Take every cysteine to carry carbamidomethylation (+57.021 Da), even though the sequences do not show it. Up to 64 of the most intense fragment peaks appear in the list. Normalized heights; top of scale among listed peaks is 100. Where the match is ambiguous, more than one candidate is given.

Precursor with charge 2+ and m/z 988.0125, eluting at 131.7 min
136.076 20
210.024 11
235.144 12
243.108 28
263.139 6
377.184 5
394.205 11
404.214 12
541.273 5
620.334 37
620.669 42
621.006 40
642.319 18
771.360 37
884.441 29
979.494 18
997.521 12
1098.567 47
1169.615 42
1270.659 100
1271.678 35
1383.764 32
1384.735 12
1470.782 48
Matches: {"VYNQSLTATLIETHGAEK": "65%", "VYNQSLTATLIETHGEAK": "25%"}
The evidence is split between these peptides.
Neutral mass: 1974.010 Da
Peak assignments (top candidate): y4+ at 404.214 | y5+ at 541.273 | y6+ at 642.319 | y7+ at 771.360 | y8+ at 884.441 | y9+ at 997.521 | y10+ at 1098.567 | y11+ at 1169.615 | y12+ at 1270.659 | y13+ at 1383.764 | y14+ at 1470.782 | b2+ at 263.139 | b3+ at 377.184 | a2+ at 235.144 | parent-NH3++ at 979.494 | internal NQ at 243.108 | imm Y at 136.076

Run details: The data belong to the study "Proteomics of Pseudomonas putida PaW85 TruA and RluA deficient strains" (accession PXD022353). Species sampled: Pseudomonas putida KT2440. The sample: strain: PaW85 (KT2440 isogenic); material: whole cells; genotype: wild type; medium: M9 glucose + casamino acids; time: mid-log phase. Cleavage enzyme: trypsin. Mass spectrometer: LTQ Orbitrap XL.